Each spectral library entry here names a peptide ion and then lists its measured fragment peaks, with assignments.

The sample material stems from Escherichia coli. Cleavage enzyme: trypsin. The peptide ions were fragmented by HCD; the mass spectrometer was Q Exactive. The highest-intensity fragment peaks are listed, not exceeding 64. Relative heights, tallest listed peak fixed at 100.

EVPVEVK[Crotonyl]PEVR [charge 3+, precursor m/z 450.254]
152.107(100)
500.283(69) y_4
201.123(36) a_2
326.171(34) b_3
169.134(31) int. VP-CO
274.188(28) y_2
103.555(21)
197.128(20) int. VP
183.113(19)
175.119(18) y_1
425.240(16) b_4
125.568(14)
120.081(13)
442.267(12)
250.646(11) y_4^2
924.513(10) y_7
147.581(9)
130.065(9)
104.071(8)
322.186(8)
229.118(8) b_2
227.103(7) int. PE
696.401(6) y_5
129.103(6)
211.108(6) b_2-H2O
795.473(6) y_6
133.086(5)
403.230(5) y_3
483.258(5) y_4-NH3
169.594(5)
397.244(5) a_4
102.056(5) a_1
407.229(5) b_4-H2O
136.076(4)
158.093(4) y_1-NH3
110.072(4)
234.145(4)
130.087(4)
752.420(4)
664.373(4)
308.161(4) b_3-H2O
147.113(4)
708.396(3)
257.161(3) y_2-NH3
620.346(3)
646.362(3)
275.139(3)
156.102(3)
796.463(3)
138.092(3)
199.108(3) int. PE-CO
554.278(3) b_5
422.289(3)
351.202(3)
268.165(3)
621.365(2) int. PVEVK[Crotonyl]
345.177(2)
1023.575(2) y_8
191.608(2)
152.094(2)
170.060(1)
215.140(1)
379.234(1)
112.087(1) imm. R-NH3
Est. probability: 99%

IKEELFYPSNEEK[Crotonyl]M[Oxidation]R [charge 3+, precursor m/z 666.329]
262.119(100)
973.484(76)
152.107(56)
120.081(49) imm. F
136.076(40) imm. Y
129.102(31)
487.246(22)
175.119(15) y_1
647.324(15) y_4
777.362(15)
169.134(12)
245.092(12)
537.747(12) y_8^2
157.097(11)
201.124(11)
1074.472(11) y_8
147.113(10)
977.447(10) y_7
826.408(10) y_6-CH4SO
760.427(10) b_6
585.252(10)
1010.495(9) y_8-CH4SO
1119.559(9)
876.430(9)
976.478(8)
110.072(8)
923.487(8) b_7
359.029(8)
361.187(8)
185.165(8)
913.443(8) y_7-CH4SO
518.277(7) y_3
173.129(7)
890.401(7) y_6
197.128(7)
978.438(7)
234.124(7)
240.134(7)
217.097(6)
258.144(6)
1072.542(6)
1075.514(6)
990.508(6)
646.321(6)
912.482(6)
130.086(6)
827.379(6)
712.365(5) y_5-CH4SO
341.146(5)
185.092(5)
102.056(5) imm. E
454.279(5) y_3-CH4SO
776.375(5) y_5
199.182(5)
505.754(5) y_8-CH4SO^2
583.326(5) y_4-CH4SO
212.104(4)
810.413(4)
261.160(4)
213.161(4)
1187.529(4)
372.180(4) int. EEL
500.277(4) b_4
933.508(4)
Est. probability: 99%

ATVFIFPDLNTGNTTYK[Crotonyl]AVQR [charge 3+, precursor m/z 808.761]
152.107(100)
254.150(56) b_3-H2O
301.187(52)
120.081(45) imm. F
473.286(31) y_4
187.071(30)
136.076(28) imm. Y
832.469(28) y_6
258.108(28)
110.072(27)
129.102(26)
669.406(26) y_5
329.146(24)
213.087(23)
175.119(23) y_1
933.515(22) y_7
311.135(20)
419.229(19) b_4
303.177(18) y_2
272.160(18) b_3
240.098(18)
233.165(17)
1205.630(16) y_10
402.245(16) y_3
820.419(15)
261.160(14)
247.144(14)
325.187(14)
887.447(13)
1034.561(13) y_8
212.103(13)
574.284(13)
326.170(12) int. PDL
173.092(12) b_2
391.234(12) a_4
440.215(11) int. PDLN
155.082(11) b_2-H2O
159.076(10)
400.183(10)
360.155(10) int. FPD
268.165(10)
459.255(9)
914.954(9)
169.134(9)
1148.604(9) y_9
211.144(9)
204.134(9)
183.149(8)
1306.670(8) y_11
864.939(8) y_15-NH3^2
147.113(8)
514.303(8) b_5-H2O
101.071(8) imm. Q
571.322(8)
382.171(7)
143.082(7)
228.134(7)
201.124(7)
339.203(7)
185.092(7)
914.449(7)
1137.592(7)
219.149(7)
200.139(7)
Est. probability: 90%